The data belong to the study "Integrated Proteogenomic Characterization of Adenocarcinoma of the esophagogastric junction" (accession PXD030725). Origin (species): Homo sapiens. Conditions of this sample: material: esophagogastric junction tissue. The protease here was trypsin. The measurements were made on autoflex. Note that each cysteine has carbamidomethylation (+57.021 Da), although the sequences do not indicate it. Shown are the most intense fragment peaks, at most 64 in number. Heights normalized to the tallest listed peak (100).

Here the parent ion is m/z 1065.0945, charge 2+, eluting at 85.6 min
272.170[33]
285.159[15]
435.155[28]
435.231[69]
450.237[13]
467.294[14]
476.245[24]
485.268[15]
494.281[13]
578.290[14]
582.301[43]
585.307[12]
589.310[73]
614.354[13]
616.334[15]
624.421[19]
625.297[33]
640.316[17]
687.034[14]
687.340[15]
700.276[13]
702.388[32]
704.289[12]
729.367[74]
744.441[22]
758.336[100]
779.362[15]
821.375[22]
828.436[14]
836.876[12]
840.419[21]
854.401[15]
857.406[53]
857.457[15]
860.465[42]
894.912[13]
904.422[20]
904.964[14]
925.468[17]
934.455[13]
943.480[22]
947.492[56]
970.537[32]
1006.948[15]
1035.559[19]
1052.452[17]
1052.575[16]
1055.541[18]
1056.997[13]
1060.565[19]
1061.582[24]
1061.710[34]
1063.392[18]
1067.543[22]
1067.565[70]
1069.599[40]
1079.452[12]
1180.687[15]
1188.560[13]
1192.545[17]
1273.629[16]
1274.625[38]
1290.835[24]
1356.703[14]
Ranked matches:
* IIGNCVSILVLSSALPVMSR | highly likely, 90%
Mods: only the fixed ones | Chemical formula: C93H165N25O27S2 | Matched intensity: 24% | Bond coverage: 7 of 19 | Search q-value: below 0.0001 | From protein: Limb region 1 protein homolog (LMBR1, Q8WVP7) | Residues: 387-406 | Protein's organism: Homo sapiens | Measured neutral mass: 2128.174 Da | Order taken from the database: I1-I8, S13-A14, P16-R20
Assignments:
272.170[33] ?
285.159[15] ?
435.155[28] ?
435.231[69] ?
450.237[13] ?
467.294[14] ?
476.245[24] ?
485.268[15] ?
494.281[13] ?
578.290[14] ?
582.301[43] ?
585.307[12] ?
589.310[73] y5
614.354[13] ?
616.334[15] ?
624.421[19] ?
625.297[33] ?
640.316[17] b6-NH3
687.034[14] ?
687.340[15] ?
700.276[13] ?
702.388[32] y6
704.289[12] ?
729.367[74] ?
744.441[22] ?
758.336[100] ?
779.362[15] ?
821.375[22] ?
828.436[14] ?
836.876[12] ?
840.419[21] b8-NH3
854.401[15] ?
857.406[53] ?
857.457[15] b8
860.465[42] y8
894.912[13] ?
904.422[20] ?
904.964[14] ?
925.468[17] ?
934.455[13] ?
943.480[22] y18-NH3^2
947.492[56] y9
970.537[32] b9
1006.948[15] ?
1035.559[19] ?
1052.452[17] ?
1052.575[16] b10-NH3
1055.541[18] ?
1056.997[13] ?
1060.565[19] y10
1061.582[24] ?
1061.710[34] ?
1063.392[18] ?
1067.543[22] ?
1067.565[70] ?
1069.599[40] b10
1079.452[12] ?
1180.687[15] ?
1188.560[13] ?
1192.545[17] ?
1273.629[16] ?
1274.625[38] ?
1290.835[24] ?
1356.703[14] ?